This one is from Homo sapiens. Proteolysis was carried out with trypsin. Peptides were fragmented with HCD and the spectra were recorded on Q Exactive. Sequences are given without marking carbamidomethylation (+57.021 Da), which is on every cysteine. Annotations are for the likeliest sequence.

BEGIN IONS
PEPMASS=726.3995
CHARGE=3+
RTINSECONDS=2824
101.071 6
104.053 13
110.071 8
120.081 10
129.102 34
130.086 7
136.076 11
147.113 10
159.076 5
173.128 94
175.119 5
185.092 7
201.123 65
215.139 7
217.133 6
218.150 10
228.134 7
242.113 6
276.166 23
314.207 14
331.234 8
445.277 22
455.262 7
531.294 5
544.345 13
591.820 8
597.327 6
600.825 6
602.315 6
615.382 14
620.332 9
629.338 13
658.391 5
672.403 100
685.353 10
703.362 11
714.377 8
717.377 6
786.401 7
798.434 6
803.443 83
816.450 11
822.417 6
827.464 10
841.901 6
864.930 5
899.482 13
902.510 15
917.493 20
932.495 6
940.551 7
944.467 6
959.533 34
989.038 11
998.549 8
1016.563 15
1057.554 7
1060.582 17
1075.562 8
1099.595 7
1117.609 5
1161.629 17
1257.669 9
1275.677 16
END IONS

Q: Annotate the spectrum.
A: 104.053 (imm M), 129.102 (y1-18), 130.086 (y1-17), 147.113 (y1), 159.076 (int TG), 173.128 (a2), 201.123 (b2), 215.139 (int LT), 218.150 (y2), 228.134 (int NL), 314.207 (b3), 331.234 (y3), 445.277 (y4), 544.345 (y5), 600.825 (b12-18(2+)), 615.382 (y6), 629.338 (b13-18(2+)), 672.403 (y7), 798.434 (b8-18), 803.443 (y8), 816.450 (b8), 899.482 (b9-18), 902.510 (y9), 917.493 (b9), 932.495 (y19(2+)), 959.533 (y10), 989.038 (y20(2+)), 998.549 (b10-18), 1016.563 (b10), 1060.582 (y11), 1099.595 (b11-18), 1117.609 (b11), 1161.629 (y12), 1257.669 (b13-18), 1275.677 (b13)

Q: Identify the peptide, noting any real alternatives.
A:
- TVLTGTKDTVTTGVMGAVNLAK (very strong, 99%)

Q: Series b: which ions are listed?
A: b2, b3, b8, b9, b10, b11 and b13.

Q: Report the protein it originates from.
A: Perilipin-4 (PLIN4, Q96Q06), residues 196 to 217.

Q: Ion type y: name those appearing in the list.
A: y1, y2, y3, y4, y5, y6, y7, y8, y9, y10, y11, y12, y19 and y20.

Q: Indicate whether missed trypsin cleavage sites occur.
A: Uncut after K7; total 1.